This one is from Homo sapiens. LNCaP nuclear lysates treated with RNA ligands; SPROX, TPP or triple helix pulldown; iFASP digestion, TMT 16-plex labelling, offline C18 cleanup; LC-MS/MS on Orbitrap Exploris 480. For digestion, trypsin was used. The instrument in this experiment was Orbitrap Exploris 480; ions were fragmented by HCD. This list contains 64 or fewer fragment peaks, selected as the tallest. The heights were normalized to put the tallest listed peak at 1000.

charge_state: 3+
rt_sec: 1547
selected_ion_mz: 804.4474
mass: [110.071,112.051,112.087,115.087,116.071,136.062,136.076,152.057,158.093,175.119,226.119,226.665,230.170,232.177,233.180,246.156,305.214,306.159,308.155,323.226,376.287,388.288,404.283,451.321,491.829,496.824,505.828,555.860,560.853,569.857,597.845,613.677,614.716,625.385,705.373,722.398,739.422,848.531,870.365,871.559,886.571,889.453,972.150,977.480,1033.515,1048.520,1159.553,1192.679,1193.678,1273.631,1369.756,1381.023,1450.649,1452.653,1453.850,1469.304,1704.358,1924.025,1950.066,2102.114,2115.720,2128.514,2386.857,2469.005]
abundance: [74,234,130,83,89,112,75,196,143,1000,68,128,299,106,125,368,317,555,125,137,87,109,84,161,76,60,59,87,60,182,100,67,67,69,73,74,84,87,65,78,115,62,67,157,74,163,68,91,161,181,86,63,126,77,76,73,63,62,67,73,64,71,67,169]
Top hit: (tmtpro)-VK(tmtpro)SSQPQAGSQGPQTFR
Confidence in the match: 0.90
PTMs: a TMTpro tag on the N-terminus and a TMTpro tag on K2
Formula: C92[13C]14H173N27[15N]4O32
Explained intensity: 33%
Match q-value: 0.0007
Ion assignments: [(112.087, "immonium R-NH3"), (158.093, "y1-NH3"), (175.119, "y1"), (305.214, "cleaved tag"), (376.287, "a1"), (404.283, "b1"), (496.824, "b4-H2O 2+"), (505.828, "b4 2+"), (560.853, "b5-H2O 2+"), (569.857, "b5 2+"), (705.373, "y6"), (977.480, "y9"), (1048.520, "y10"), (1159.553, "y11-NH3"), (1273.631, "y12")]